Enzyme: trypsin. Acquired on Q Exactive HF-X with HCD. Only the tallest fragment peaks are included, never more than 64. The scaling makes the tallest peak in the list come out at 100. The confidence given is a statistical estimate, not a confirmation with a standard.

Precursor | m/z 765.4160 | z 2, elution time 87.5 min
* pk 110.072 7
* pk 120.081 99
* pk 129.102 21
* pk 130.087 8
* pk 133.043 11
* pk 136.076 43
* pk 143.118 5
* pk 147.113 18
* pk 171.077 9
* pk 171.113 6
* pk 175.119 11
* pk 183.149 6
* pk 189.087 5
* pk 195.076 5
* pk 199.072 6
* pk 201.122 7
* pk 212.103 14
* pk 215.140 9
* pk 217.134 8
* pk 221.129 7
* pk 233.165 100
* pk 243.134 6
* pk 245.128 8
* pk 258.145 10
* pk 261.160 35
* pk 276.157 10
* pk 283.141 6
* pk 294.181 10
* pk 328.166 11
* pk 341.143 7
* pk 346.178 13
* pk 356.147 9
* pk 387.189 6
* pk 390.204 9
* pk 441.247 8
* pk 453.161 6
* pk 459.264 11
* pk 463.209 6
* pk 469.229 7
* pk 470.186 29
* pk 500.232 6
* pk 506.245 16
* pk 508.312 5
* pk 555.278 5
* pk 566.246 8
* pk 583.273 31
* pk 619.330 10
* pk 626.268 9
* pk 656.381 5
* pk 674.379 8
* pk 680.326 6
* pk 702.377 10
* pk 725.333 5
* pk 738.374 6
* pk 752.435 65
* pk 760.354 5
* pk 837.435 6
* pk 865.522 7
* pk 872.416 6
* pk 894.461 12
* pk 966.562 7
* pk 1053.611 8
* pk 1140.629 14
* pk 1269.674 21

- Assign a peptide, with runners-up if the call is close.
  FIESSTIPFTIFK (0.99)

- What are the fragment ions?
  120.081: imm F, 129.102: y1-H2O, 130.087: y1-NH3, 147.113: y1, 171.077: internal ST-H2O, 189.087: internal ST, 215.140: internal TI, 217.134: internal PF-CO, 233.165: a2, 243.134: internal IE, 245.128: internal PF, 261.160: b2, 294.181: y2, 328.166: internal PFT-H2O, 346.178: internal PFT, 390.204: b3, 508.312: y4, 752.435: y6, 865.522: y7, 966.562: y8, 1053.611: y9, 1140.629: y10, 1269.674: y11